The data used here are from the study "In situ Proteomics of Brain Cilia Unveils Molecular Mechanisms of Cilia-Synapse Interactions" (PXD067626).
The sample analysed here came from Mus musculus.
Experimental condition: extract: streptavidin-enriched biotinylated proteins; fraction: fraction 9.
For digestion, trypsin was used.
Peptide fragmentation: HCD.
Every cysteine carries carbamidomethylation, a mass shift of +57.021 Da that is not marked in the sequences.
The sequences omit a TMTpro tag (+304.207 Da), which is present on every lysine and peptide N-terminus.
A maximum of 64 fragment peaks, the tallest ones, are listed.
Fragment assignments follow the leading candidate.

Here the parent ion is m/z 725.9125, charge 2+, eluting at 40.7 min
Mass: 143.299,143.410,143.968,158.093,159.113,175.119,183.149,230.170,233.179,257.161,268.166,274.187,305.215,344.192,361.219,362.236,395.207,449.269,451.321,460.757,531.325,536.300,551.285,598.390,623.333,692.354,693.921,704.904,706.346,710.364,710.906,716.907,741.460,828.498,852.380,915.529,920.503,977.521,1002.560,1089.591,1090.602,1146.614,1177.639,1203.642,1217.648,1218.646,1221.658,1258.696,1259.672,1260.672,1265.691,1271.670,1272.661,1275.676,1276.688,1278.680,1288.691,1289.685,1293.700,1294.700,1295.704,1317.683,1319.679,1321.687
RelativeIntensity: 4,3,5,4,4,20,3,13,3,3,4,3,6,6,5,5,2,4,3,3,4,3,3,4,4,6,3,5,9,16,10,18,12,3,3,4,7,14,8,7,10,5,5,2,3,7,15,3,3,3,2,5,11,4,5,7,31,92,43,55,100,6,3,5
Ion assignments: 158.093 y1-NH3+ | 175.119 y1+ | 257.161 y2-NH3+ | 268.166 int. PLG | 274.187 y2+ | 305.215 cleaved tag | 344.192 y3-NH3+ | 361.219 y3+ | 362.236 b1+ | 449.269 b2+ | 531.325 y5+ | 536.300 b3+ | 623.333 b4+ | 692.354 b5-H2O+ | 710.364 b5+ | 716.907 prec-H2O++ | 741.460 y7+ | 828.498 y8+ | 915.529 y9+ | 920.503 b7+ | 977.521 b8+ | 1002.560 y10+ | 1089.591 y11+ | 1090.602 b9+ | 1177.639 b10+ | 1258.696 b11-H2O+
Peptide call: GSSSSPLGISVR - 0.99
Intensity explained: 28%
Bonds covered: 10 of 11
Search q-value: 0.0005
Order not fixed by the main ion series: P6-L7